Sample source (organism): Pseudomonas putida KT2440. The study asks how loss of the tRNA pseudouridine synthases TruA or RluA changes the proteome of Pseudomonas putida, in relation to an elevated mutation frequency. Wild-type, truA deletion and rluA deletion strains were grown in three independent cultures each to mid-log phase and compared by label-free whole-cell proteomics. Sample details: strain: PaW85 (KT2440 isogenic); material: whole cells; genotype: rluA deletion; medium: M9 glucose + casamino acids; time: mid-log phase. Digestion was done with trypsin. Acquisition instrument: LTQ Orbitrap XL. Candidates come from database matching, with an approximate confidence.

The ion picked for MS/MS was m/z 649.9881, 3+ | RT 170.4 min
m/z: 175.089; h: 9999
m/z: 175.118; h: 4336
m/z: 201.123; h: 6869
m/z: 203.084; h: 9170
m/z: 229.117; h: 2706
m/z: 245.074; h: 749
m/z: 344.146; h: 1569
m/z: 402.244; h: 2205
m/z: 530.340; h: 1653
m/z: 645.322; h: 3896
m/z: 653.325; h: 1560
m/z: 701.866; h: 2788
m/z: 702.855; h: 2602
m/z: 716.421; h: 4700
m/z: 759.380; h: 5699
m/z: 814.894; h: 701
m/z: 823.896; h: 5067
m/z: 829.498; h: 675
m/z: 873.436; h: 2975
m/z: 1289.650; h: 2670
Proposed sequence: AMVEDLSDEEIWKLNR (confident, 99%)
Modified residues: none
Theoretical neutral mass: 1946.9408 Da
Mass error: +0.9 ppm
Cleavages seen: 10 of 15
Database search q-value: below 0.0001
From protein: Pyruvate dehydrogenase E1 component (aceE, Q88QZ5)
Position in protein: 340-355
Order not fixed by the main ion series: A1-M2, S7-E10, L14-N15
What each peak is: {"175.089": "a2", "175.118": "y1", "201.123": "internal LS", "203.084": "b2", "229.117": "internal VE", "245.074": "internal ED", "344.146": "internal VED", "402.244": "y3", "530.340": "y4", "645.322": "y10 2+", "701.866": "y11 2+", "716.421": "y5", "759.380": "y12 2+", "814.894": "y13-H2O 2+", "823.896": "y13 2+", "829.498": "y6", "873.436": "y14 2+", "1289.650": "y10"}